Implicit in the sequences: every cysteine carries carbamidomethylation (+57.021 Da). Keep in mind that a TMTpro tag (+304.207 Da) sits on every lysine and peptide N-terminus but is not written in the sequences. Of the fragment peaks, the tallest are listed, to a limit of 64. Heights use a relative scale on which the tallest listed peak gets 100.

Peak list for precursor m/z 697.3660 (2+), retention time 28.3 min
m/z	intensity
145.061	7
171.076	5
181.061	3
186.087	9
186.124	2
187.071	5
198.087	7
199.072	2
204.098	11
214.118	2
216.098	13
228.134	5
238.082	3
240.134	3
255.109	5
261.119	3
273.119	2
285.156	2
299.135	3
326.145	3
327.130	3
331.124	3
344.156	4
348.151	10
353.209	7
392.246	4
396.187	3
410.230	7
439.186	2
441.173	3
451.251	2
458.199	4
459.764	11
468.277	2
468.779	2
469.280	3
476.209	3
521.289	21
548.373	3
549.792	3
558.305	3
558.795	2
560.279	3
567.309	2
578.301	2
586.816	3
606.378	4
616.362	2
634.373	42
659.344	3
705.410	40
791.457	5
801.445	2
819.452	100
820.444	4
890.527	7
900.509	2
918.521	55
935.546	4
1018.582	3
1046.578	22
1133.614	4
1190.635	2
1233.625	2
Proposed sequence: SEIANVQSGAN, 99%
Molecular formula: C51[13C]7H97N15[15N]2O22
Calculated monoisotopic mass: 1392.7170 Da
Matched intensity: 81%
Backbone bonds with an ion: 9 of 10
Peptide ends: one end was not made by the enzyme
Assigned peaks:
819.45  b5
918.52  b6
634.37  b3
705.41  b4
1046.58  b7
521.29  b2
216.10  internal QS
204.10  y2
348.15  y4
186.09  y2-H2O
890.53  a6
198.09  internal QS-H2O
145.06  internal SG
187.07  y2-NH3
791.46  a5
228.13  internal VQ
255.11  internal QSG-H2O
606.38  a3
392.25  b1
1133.61  b8
344.16  internal QSGA
458.20  y5-H2O
261.12  y3
1018.58  a7
476.21  y5
331.12  y4-NH3
1190.64  b9
214.12  internal NV
186.12  internal NV-CO
273.12  internal QSG
616.36  b3-H2O
285.16  internal ANV
801.45  b5-H2O
900.51  b6-H2O

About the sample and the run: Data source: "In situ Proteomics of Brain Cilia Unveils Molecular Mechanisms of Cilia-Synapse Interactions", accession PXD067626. Species of origin: Mus musculus. Sample details: extract: streptavidin-enriched biotinylated proteins; fraction: fraction 2. The peptides result from digestion with trypsin. Fragmentation used: HCD.